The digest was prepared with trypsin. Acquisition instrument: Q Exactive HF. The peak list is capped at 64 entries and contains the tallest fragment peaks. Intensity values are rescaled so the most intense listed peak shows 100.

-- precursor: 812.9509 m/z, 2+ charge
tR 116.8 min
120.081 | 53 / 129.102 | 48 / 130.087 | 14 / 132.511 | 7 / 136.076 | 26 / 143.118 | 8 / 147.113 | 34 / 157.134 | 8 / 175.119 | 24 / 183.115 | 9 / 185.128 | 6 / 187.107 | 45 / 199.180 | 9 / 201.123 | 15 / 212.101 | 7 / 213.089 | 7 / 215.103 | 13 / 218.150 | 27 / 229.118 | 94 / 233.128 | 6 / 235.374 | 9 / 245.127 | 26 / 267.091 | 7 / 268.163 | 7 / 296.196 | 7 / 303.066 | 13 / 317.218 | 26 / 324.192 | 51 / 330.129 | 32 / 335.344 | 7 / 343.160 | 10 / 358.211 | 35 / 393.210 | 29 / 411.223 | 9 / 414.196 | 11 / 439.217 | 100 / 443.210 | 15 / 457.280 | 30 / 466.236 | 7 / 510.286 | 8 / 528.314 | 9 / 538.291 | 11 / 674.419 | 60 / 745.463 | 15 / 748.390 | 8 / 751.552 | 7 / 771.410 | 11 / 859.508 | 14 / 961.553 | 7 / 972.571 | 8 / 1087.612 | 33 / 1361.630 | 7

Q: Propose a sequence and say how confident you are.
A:
1. [Gln->pyro-Glu]-QVIDVDLNAPFIVAK, firm

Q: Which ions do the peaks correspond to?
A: imm. F 120.081; y1-H2O 129.102; y1-NH3 130.087; y1 147.113; a2 183.115; internal-DV-CO 187.107; y2-NH3 201.123; internal-DV 215.103; y2 218.150; internal-ID 229.118; internal-PF 245.127; a3 296.196; y3 317.218; b3 324.192; internal-DVD 330.129; internal-DLN 343.160; internal-PFI 358.211; a4 411.223; internal-DLNA 414.196; b4 439.217; internal-IDVD 443.210; internal-PFIV 457.280; internal-PFIVA 528.314; b5 538.291; y6 674.419; y7 745.463; b7-H2O 748.390; y8 859.508; y10 1087.612

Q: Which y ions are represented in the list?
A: y1, y2, y3, y6, y7, y8 and y10.